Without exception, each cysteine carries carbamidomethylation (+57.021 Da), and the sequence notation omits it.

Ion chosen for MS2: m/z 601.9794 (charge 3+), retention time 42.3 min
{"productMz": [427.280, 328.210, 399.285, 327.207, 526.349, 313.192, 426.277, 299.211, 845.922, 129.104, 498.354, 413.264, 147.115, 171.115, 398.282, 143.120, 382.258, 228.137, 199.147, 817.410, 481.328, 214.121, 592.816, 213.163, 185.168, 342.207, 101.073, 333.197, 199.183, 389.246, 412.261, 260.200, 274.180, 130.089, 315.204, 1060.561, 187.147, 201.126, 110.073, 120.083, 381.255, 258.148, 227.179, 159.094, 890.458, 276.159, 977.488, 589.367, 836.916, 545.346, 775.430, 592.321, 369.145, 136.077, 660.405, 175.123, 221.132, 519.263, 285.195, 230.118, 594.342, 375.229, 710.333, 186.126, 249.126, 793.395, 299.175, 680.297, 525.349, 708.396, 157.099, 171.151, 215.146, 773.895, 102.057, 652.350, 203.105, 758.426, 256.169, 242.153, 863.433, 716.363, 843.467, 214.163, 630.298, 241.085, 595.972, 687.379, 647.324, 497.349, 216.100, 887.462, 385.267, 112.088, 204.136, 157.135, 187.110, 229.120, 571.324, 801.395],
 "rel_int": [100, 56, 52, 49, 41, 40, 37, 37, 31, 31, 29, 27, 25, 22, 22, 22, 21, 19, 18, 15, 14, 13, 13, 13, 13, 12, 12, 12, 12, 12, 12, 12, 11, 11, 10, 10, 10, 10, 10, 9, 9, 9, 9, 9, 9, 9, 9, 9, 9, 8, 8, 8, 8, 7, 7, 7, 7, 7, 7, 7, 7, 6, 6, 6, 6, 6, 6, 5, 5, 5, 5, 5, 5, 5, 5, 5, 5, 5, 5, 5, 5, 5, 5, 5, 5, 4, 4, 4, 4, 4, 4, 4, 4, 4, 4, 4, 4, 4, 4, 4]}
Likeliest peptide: LGSNEDKGLDDASILEK
Match probability: 99%
Alternative assignments: none found
Modifications: none
Elemental formula: C75H126N20O31
Precursor error: +14.7 ppm
Share of listed intensity explained: 20%
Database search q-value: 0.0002
Taxon: Carnobacterium maltaromaticum
Order not shown by the fragments: N4-E5, D6-K7, G8-L9, S13-I14
Peak assignments: 845.922 (y16++) | 129.104 (y1-H2O) | 147.115 (y1) | 171.115 (b2) | 143.120 (a2) | 817.410 (y15++) | 389.246 (y3) | 130.089 (y1-NH3) | 1060.561 (y10) | 258.148 (b3) | 890.458 (y8) | 276.159 (y2) | 589.367 (y5) | 836.916 (y16-H2O++) | 775.430 (y7) | 660.405 (y6) | 773.895 (y14++) | 102.057 (imm(E)) | 652.350 (y12++) | 595.972 (prec-H2O+++)
Another precursor seems to contribute: IGQLIADAM(ox)EK (2+), giving 299.175 (b3) | 412.261 (b4) | 525.349 (b5) | 680.297 (y6)

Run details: The sample: material: bacterial cells; medium: meat simulation medium; time: exponential growth phase. Protein cleavage by trypsin. Tandem mass spectra were obtained on Q Exactive HF-X by means of HCD fragmentation.